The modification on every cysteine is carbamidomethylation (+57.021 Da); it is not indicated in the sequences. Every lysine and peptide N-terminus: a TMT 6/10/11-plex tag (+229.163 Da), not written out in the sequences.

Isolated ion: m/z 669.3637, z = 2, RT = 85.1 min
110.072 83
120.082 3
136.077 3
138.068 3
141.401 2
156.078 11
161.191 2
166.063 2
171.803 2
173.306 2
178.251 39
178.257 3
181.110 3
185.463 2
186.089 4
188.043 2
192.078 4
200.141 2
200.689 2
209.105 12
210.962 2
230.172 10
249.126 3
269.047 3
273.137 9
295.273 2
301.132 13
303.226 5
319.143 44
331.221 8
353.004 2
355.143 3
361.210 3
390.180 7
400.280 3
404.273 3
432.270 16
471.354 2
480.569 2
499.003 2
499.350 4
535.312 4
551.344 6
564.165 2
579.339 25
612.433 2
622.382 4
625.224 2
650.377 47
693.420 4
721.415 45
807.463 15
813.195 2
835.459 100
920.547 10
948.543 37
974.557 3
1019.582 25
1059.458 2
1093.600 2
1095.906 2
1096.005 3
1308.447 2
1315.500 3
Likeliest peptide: TTFAANLAHY
Confidence: almost certain
PTMs: only the fixed ones
Monoisotopic mass: 1336.6978 Da
Precursor error: +11.2 ppm
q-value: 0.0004
Peptide ends: one end was not made by the enzyme
Labelled peaks: imm. H (110.072); imm. F (120.082); imm. Y (136.077); internal-AH-CO (181.110); internal-AN (186.089); internal-AH (209.105); tag ion (230.172); internal-TF (249.126); y2-H2O (301.132); a1 (303.226); y2 (319.143); b1 (331.221); y3 (390.180); a2 (404.273); b2 (432.270); a3 (551.344); b3 (579.339); a4 (622.382); b4 (650.377); a5 (693.420); b5 (721.415); a6 (807.463); b6 (835.459); a7 (920.547); b7 (948.543); b8 (1019.582)

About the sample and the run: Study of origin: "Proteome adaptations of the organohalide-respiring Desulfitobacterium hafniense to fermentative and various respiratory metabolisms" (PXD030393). The sample was obtained from Desulfitobacterium hafniense DCB-2. Experimental condition: strain: DCB-2; material: cells; extract: OFF-Gel peptide fraction; fraction: 10. The digestion used trypsin. Instrument = Orbitrap Fusion Lumos; fragmentation = HCD.